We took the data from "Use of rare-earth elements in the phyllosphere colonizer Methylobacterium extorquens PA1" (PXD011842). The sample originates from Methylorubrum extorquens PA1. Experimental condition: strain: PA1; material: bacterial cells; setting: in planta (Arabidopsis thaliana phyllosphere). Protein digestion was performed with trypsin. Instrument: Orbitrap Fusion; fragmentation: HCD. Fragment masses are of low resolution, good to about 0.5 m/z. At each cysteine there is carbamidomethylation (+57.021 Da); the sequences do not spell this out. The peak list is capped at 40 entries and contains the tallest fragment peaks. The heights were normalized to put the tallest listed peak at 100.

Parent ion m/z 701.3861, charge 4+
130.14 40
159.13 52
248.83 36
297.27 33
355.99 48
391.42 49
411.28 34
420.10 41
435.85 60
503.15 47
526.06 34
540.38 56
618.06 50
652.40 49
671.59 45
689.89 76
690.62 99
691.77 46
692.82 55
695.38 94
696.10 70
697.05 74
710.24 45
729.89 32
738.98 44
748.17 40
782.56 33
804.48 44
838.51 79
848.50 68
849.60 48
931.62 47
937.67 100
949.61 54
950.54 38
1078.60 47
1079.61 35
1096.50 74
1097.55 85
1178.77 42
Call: NKAPLWAGVLTTAGNLVFTGTPEGFLK
Confidence: 0.99
Chemical formula: C131H204N32O36 | Monoisotopic mass: 2801.5116 Da | Precursor mass error: +1.3 ppm | Cleavages seen: 12 of 26 | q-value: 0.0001 | Precursor neutral mass: 2801.515 Da | Order not fixed by the main ion series: N1-P4, L5-W6, T11-N15, G20-T21, P22-K27
Peaks accounted for: 690.62 = y6, 848.50 = y8, 949.61 = y9, 1096.50 = y10, 411.28 = b4, 355.99 = b6(2+), 391.42 = b7(2+), 838.51 = b8, 420.10 = b8(2+), 937.67 = b9, 526.06 = b10(2+), 748.17 = b15(2+), 804.48 = b16(2+), 697.05 = parent-H2O(4+), 159.13 = imm. W, 691.77 = y6+i, 849.60 = y8+i, 950.54 = y9+i